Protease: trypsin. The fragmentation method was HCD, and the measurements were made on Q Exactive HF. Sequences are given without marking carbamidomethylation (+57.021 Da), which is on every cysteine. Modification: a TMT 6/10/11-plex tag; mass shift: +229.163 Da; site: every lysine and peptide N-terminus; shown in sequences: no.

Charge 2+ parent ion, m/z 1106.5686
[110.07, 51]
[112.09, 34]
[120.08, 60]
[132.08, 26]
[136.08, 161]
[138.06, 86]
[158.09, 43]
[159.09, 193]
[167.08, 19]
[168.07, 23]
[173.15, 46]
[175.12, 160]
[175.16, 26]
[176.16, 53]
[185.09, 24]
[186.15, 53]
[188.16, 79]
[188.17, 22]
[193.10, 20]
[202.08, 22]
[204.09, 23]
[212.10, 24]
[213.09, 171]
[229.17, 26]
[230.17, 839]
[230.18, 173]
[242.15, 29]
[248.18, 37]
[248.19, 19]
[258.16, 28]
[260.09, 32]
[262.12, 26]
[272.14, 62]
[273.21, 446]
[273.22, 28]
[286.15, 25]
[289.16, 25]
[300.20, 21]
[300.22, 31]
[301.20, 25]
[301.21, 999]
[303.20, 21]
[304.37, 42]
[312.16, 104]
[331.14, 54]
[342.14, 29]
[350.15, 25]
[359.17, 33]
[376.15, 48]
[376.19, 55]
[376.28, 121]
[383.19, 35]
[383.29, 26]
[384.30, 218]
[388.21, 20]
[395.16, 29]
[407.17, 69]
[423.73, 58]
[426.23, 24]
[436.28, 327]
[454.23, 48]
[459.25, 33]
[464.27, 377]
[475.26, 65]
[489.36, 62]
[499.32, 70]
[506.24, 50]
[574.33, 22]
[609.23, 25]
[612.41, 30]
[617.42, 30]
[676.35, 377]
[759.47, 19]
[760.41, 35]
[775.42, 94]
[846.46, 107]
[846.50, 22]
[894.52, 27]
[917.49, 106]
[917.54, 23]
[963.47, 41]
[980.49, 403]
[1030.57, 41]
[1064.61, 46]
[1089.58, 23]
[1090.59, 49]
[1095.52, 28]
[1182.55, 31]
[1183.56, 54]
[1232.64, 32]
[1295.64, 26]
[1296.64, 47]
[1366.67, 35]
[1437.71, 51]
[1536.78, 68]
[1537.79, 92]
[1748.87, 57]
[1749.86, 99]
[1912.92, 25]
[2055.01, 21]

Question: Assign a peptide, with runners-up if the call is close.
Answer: AYPDVAALSDGYWVVSNR
Est. probability: 99%

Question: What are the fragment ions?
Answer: 112.09 immonium R-NH3, 136.08 immonium Y, 158.09 y1-NH3, 159.09 immonium W, 175.12 y1, 185.09 internal-PD-CO, 202.08 internal-SN, 213.09 internal-PD, 230.17 cleaved tag, 242.15 internal-VAA, 258.16 internal-WV-CO, 260.09 internal-SDG, 272.14 y2-NH3, 273.21 a1, 286.15 internal-WV, 289.16 y2, 301.21 b1, 312.16 internal-PDV, 350.15 internal-YW, 359.17 y3-NH3, 376.15 internal-YPD, 376.19 y3, 383.19 internal-PDVA, 407.17 internal-GYW, 436.28 a2, 454.23 internal-PDVAA, 464.27 b2, 475.26 y4, 506.24 internal-GYWV, 574.33 y5, 676.35 b4, 760.41 y6, 775.42 b5, 846.46 b6, 917.49 b7, 963.47 y8-NH3, 980.49 y8, 1030.57 b8, 1095.52 y9, 1182.55 y10, 1232.64 b10, 1295.64 y11, 1366.67 y12, 1437.71 y13, 1536.78 y14, 1537.79 y14 M+1, 1748.87 y16, 1749.86 y16 M+1

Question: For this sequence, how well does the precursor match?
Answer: The computed m/z is 1106.5654; the error is therefore +2.9 ppm.

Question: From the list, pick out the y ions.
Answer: y1, y2, y3, y4, y5, y6, y8, y9, y10, y11, y12, y13, y14 and y16.

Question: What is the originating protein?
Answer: Tripeptidyl-peptidase 1 (TPP1, O14773), residues 448 to 465.